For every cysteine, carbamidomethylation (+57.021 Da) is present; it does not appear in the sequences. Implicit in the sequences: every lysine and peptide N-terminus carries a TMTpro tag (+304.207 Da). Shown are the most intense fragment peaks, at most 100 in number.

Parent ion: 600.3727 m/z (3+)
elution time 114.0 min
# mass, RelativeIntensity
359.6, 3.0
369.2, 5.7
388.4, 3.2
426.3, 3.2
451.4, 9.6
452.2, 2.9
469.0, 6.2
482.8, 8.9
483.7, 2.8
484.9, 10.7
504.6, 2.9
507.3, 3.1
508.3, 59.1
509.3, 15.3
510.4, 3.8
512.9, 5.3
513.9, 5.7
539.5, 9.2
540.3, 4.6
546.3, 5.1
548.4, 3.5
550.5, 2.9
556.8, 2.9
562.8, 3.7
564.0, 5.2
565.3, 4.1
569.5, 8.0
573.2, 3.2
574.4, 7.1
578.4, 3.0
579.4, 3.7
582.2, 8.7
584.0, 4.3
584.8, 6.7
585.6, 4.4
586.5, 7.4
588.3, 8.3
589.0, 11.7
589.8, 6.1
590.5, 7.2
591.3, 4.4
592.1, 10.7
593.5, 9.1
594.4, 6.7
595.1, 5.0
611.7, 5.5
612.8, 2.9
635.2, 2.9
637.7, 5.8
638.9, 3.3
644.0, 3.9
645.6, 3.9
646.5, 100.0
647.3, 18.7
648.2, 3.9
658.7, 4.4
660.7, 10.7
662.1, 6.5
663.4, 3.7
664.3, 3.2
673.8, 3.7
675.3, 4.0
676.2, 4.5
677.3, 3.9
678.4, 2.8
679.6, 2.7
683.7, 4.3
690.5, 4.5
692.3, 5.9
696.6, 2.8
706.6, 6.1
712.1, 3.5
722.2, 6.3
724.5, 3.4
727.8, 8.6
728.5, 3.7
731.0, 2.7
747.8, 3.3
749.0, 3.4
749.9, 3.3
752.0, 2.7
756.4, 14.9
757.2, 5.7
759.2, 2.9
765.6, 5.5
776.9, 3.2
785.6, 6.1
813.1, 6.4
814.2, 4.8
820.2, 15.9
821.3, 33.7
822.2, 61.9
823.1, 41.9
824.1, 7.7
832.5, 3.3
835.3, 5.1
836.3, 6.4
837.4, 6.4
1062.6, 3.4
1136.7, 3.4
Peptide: KNILVDYGLR, 0.99
Modifications: only the fixed ones | Molecular formula: C70[13C]14H141N17[15N]4O21 | Theoretical neutral mass: 1798.0962 Da | Precursor mass error: +0.0 ppm | Matched intensity: 28% | Bonds covered: 7 of 9 | From protein: Acetyl-CoA carboxylase 2 (ACACB, O00763) | Species: Homo sapiens | Observed mass: 1798.096 Da
Fragment ions:
mz,ion
508.3,y4+
1062.6,y9+
482.8,b3++
539.5,b4++
589.0,b5++
646.5,b6++
727.8,b7++
756.4,b8++
509.3,y4+ isotope

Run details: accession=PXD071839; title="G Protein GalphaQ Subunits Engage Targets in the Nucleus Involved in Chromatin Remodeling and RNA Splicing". The sample derives from Homo sapiens. Conditions of this sample: strain: HEK293A; material: cells; extract: streptavidin pulldown of biotinylated proteins; multiplexed conditions: Galphaq(Q209L)-TurboID, Galphaq(wild type)-TurboID, TurboID-CaaX control. Proteolysis: trypsin. Note that the data were acquired on Orbitrap Fusion with CID fragmentation. MS2 resolution: low (0.5 m/z tolerance).